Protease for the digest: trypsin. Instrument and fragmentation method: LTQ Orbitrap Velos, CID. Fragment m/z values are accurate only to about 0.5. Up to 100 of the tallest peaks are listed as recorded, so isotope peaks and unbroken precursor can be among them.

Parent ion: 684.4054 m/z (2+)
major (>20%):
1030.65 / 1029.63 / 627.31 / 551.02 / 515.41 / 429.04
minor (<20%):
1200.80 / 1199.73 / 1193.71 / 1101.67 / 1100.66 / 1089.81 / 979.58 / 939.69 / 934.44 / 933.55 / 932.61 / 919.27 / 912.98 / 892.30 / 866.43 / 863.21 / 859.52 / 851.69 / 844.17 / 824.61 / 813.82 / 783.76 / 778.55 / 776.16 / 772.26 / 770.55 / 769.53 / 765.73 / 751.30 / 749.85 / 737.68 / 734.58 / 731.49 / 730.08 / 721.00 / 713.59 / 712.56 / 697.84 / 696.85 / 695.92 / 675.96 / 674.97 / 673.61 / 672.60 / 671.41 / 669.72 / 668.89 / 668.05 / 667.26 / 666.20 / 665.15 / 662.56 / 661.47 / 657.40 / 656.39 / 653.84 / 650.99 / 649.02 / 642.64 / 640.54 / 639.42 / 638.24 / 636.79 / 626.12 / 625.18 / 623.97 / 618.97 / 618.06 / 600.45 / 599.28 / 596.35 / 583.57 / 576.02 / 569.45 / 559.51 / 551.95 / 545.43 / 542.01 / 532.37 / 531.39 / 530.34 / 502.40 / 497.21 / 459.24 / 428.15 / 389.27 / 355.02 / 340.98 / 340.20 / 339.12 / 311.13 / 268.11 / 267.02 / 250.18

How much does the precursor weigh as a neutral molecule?
Evaluating 2 × (m/z − 1.00728) gives 1366.796 Da.

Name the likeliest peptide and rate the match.
APVAPYGPILTIR
Assignment confidence: 99%

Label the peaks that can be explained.
y9 = 1029.63 | y9 13C = 1030.65 | y10 2+ = 551.02 | y9 2+ = 515.41 | b4 = 339.12 | y12 2+ = 649.02 | y10 = 1100.66 | y7 = 769.53 | y10 13C = 1101.67 | b3 = 268.11 | y6 = 712.56 | b7 = 656.39 | a4 = 311.13 | b6 = 599.28 | y8 = 932.61 | y11 = 1199.73 | b3-H2O = 250.18 | y7 13C = 770.55 | y11 13C = 1200.80 | y6 13C = 713.59 | y8 13C = 933.55 | y3 = 389.27 | y4 = 502.40 | b7 13C = 657.40

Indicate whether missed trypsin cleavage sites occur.
No missed cleavages.

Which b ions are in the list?
b3, b4, b6 and b7.